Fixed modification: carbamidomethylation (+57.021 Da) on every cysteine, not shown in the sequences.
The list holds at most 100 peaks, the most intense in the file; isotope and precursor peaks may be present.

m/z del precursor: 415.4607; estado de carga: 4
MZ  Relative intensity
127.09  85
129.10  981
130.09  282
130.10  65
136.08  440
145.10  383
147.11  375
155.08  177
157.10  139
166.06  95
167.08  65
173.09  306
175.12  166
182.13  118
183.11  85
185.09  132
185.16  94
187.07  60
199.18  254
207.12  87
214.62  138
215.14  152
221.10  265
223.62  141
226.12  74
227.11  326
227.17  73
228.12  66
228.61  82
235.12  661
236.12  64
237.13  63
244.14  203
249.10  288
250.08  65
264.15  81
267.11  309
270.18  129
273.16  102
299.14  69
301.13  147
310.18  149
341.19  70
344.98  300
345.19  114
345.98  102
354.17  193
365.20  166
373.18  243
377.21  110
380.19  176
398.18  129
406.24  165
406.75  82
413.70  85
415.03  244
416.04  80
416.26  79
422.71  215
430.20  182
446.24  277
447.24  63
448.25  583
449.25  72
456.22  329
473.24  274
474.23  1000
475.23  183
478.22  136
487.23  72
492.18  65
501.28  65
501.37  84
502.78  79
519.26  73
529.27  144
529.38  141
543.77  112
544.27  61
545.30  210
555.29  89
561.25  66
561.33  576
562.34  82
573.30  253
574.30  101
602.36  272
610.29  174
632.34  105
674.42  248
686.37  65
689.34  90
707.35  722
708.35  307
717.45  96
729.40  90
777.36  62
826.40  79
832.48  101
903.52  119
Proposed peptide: SRETVIEHPHYYK [99%]
Modifications: none | Calculated monoisotopic mass: 1657.8213 Da | Mass error: -4.5 ppm | Source protein: ABC transporter, ATP-binding protein NrtD (NITMOv2_1273, A0A0K2G9Q5) | Protein positions: 233-245 | Precursor neutral mass: 1657.814 Da
Peak annotations: 147.11 y1, 310.18 y2, 473.24 y3, 610.29 y4, 707.35 y5, 422.71 y6 2+, 487.23 y7 2+, 543.77 y8 2+, 244.14 b2, 373.18 b3, 474.23 b4, 573.30 b5, 686.37 b6, 129.10 y1-H2O, 130.09 y1-NH3, 478.22 y7-H2O 2+, 227.11 b2-NH3, 456.22 b4-H2O, 228.61 b4-H2O 2+, 555.29 b5-H2O, 345.19 a3, 446.24 a4, 545.30 a5, 380.19 IEH internal, 398.18 PHY internal, 136.08 imm(Y), 130.10 y1-H2O iso1, 228.12 b2-NH3 iso1, 447.24 a4 iso1, 475.23 b4 iso1, 544.27 y8 2+ iso1, 574.30 b5 iso1, 708.35 y5 iso1

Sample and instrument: Material from Nitrospira moscoviensis was analysed. Proteolysis: trypsin. Measured on Q Exactive.